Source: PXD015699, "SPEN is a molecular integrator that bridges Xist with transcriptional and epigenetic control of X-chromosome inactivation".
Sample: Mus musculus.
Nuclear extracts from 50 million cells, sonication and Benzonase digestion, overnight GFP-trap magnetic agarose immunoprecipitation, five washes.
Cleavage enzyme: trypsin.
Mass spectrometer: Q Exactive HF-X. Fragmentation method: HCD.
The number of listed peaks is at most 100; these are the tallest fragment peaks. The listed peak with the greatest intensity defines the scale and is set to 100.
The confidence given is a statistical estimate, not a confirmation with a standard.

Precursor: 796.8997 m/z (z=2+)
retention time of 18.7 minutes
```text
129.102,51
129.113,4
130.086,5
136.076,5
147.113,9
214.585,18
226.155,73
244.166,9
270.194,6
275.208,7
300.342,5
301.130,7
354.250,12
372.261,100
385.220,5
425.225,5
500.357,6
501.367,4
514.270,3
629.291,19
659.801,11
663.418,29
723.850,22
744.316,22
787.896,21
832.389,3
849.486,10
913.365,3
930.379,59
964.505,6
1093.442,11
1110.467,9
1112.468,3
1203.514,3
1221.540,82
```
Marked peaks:
  147.113 y1 +K
  275.208 y2 +K
  372.261 y3 +P
  500.357 y4 +K
  663.418 y5 +Y
  849.486 y7 +AD
  964.505 y8 +D
  270.194 b2 +LR
  385.220 b3 +D
  629.291 b5 +ED
  744.316 b6 +D
  930.379 b8 +AD
  1093.442 b9 +Y
  1221.540 b10 +K
  659.801 b11++ +P
  723.850 b12++ +K
  129.102 y1-H2O
  130.086 y1-NH3
  354.250 y3-H2O
  787.896 precursor-H2O++
  226.155 KP internal
  129.113 imm. R
  136.076 imm. Y
Leading candidate: LRDEDDADYKPKK
Estimated probability: 0.99
Could also be: -
Chemical formula: C68H109N19O25
Monoisotopic mass: 1591.7842 Da
Mass error: +0.4 ppm
Share of listed intensity explained: 89%
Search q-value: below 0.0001
Measured neutral mass: 1591.785 Da
Order not shown by the fragments: L1-R2, E4-D5, A7-D8